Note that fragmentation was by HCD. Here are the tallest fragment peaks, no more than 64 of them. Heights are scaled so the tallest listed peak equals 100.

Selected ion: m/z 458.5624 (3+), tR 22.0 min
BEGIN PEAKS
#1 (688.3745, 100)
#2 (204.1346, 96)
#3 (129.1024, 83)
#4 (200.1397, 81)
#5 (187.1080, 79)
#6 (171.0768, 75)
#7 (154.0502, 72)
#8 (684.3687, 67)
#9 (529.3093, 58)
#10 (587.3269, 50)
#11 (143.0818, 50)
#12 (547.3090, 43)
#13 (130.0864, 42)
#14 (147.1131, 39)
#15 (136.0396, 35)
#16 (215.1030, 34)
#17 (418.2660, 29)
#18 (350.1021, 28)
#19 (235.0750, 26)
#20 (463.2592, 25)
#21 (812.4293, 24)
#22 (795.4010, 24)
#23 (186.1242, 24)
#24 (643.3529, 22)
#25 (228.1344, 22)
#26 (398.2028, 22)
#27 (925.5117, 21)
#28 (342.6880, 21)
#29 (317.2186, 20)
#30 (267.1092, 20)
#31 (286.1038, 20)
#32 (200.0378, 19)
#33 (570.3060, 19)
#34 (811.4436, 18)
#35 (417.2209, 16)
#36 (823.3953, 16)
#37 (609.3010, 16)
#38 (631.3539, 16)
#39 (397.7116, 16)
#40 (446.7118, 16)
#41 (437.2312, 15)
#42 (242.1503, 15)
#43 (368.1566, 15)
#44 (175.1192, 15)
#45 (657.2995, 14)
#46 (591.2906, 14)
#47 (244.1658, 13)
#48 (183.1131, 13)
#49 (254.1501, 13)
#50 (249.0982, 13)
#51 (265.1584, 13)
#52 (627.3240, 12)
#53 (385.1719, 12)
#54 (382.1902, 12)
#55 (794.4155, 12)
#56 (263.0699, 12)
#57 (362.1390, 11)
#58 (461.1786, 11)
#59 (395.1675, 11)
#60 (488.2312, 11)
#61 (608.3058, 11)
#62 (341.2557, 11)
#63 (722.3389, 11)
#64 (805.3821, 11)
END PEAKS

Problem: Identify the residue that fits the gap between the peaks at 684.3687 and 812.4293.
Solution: gap=128.0606; residue=glutamine (Q); residue mass=128.0586

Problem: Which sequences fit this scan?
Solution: SM[+15.9949]DVIQHETIGK (prob. 99%)

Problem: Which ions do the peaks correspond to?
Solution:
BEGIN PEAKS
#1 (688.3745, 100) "n/a"
#2 (204.1346, 96) "y2"
#3 (129.1024, 83) "y1-H2O"
#4 (200.1397, 81) "n/a"
#5 (187.1080, 79) "y2-NH3"
#6 (171.0768, 75) "b2-CH4SO"
#7 (154.0502, 72) "n/a"
#8 (684.3687, 67) "y6"
#9 (529.3093, 58) "n/a"
#10 (587.3269, 50) "n/a"
#11 (143.0818, 50) "n/a"
#12 (547.3090, 43) "y5"
#13 (130.0864, 42) "y1-NH3"
#14 (147.1131, 39) "y1"
#15 (136.0396, 35) "n/a"
#16 (215.1030, 34) "n/a"
#17 (418.2660, 29) "y4"
#18 (350.1021, 28) "b3"
#19 (235.0750, 26) "b2"
#20 (463.2592, 25) "y8²⁺"
#21 (812.4293, 24) "y7"
#22 (795.4010, 24) "y7-NH3"
#23 (186.1242, 24) "y2-H2O"
#24 (643.3529, 22) "n/a"
#25 (228.1344, 22) "n/a"
#26 (398.2028, 22) "y7-NH3²⁺"
#27 (925.5117, 21) "y8"
#28 (342.6880, 21) "y6²⁺"
#29 (317.2186, 20) "y3"
#30 (267.1092, 20) "n/a"
#31 (286.1038, 20) "b3-CH4SO"
#32 (200.0378, 19) "n/a"
#33 (570.3060, 19) "y10²⁺"
#34 (811.4436, 18) "n/a"
#35 (417.2209, 16) "n/a"
#36 (823.3953, 16) "n/a"
#37 (609.3010, 16) "n/a"
#38 (631.3539, 16) "n/a"
#39 (397.7116, 16) "y7-H2O²⁺"
#40 (446.7118, 16) "n/a"
#41 (437.2312, 15) "p-CH4SO³⁺"
#42 (242.1503, 15) "n/a"
#43 (368.1566, 15) "internal-HET"
#44 (175.1192, 15) "n/a"
#45 (657.2995, 14) "n/a"
#46 (591.2906, 14) "n/a"
#47 (244.1658, 13) "n/a"
#48 (183.1131, 13) "n/a"
#49 (254.1501, 13) "n/a"
#50 (249.0982, 13) "n/a"
#51 (265.1584, 13) "n/a"
#52 (627.3240, 12) "n/a"
#53 (385.1719, 12) "b4-CH4SO"
#54 (382.1902, 12) "n/a"
#55 (794.4155, 12) "y7-H2O"
#56 (263.0699, 12) "n/a"
#57 (362.1390, 11) "internal-M[+15.9949]DV"
#58 (461.1786, 11) "n/a"
#59 (395.1675, 11) "internal-QHE"
#60 (488.2312, 11) "n/a"
#61 (608.3058, 11) "n/a"
#62 (341.2557, 11) "n/a"
#63 (722.3389, 11) "n/a"
#64 (805.3821, 11) "n/a"
END PEAKS

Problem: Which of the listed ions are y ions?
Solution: y1, y2, y3, y4, y5, y6, y7, y8 and y10.

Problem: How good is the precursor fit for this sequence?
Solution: Calculation gives m/z 458.5625, hence an error of -0.2 ppm.

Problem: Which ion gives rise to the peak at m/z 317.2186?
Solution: m/z 317.2186 is y3: the last 3 residues (IGK), charge 1+.

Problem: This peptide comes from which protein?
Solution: X-ray repair cross-complementing protein 5 (XRCC5, P13010), residues 114 to 125.